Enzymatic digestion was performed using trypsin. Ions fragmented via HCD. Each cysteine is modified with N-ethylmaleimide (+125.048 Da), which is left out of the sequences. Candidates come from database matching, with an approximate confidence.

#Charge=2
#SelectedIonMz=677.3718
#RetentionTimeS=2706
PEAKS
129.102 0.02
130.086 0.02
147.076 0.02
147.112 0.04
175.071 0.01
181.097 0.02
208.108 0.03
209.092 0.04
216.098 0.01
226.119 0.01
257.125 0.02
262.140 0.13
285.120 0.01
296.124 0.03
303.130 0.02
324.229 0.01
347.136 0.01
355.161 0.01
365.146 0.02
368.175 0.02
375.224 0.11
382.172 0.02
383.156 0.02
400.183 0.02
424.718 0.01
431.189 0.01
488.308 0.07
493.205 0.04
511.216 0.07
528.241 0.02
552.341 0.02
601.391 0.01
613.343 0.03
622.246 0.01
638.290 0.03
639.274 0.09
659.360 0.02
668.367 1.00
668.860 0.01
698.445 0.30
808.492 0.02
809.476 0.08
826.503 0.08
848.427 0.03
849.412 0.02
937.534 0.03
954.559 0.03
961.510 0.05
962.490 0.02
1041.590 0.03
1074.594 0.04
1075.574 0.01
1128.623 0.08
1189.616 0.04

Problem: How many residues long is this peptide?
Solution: Residue count: 12.

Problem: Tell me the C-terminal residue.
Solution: K (lysine).

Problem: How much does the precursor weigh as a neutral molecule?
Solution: First m/z − 1.00728, then × 2: 1352.729 Da.

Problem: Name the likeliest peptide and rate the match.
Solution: QPSSQQPLLLDK, 99%

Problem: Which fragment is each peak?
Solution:
p-H2O^2	668.37
y6	698.45
y2	262.14
y3	375.22
b6-NH3	639.27
y7	826.50
y7-NH3	809.48
y10	1128.62
y4	488.31
b5-NH3	511.22
b9-H2O	961.51
y1	147.11
b10-H2O	1074.59
b11-H2O	1189.62
b2-NH3	209.09
b6-H2O	638.29
b8-H2O	848.43
y8-NH3	937.53
y8	954.56
y11^2	613.34
b2-H2O	208.11
b3-NH3	296.12
y9	1041.59
b4-NH3	383.16
int SSQ	303.13
int PLLLD	552.34
b5	528.24
int SS-CO	147.08
y7-H2O	808.49
b8-NH3	849.41
b4	400.18
b9-NH3	962.49
y1-NH3	130.09
int QQ	257.13
b4-H2O	382.17
y1-H2O	129.10
y5	601.39
b10-NH3	1075.57
int PLL	324.23
p-NH3^2	668.86
b2	226.12
int SSQQ	431.19
int SQ	216.10
int SS	175.07
int SSQ-H2O	285.12

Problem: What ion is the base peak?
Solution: Ion p-H2O^2 is the peak at m/z 668.367: the whole peptide after loss of water.

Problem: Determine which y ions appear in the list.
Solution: y1, y2, y3, y4, y5, y6, y7, y8, y9, y10 and y11.

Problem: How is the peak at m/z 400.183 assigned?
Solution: The peak at m/z 400.183 is assigned to b4, which represents the first 4 residues (QPSS), charge 1+.

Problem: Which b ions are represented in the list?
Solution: b2, b4 and b5.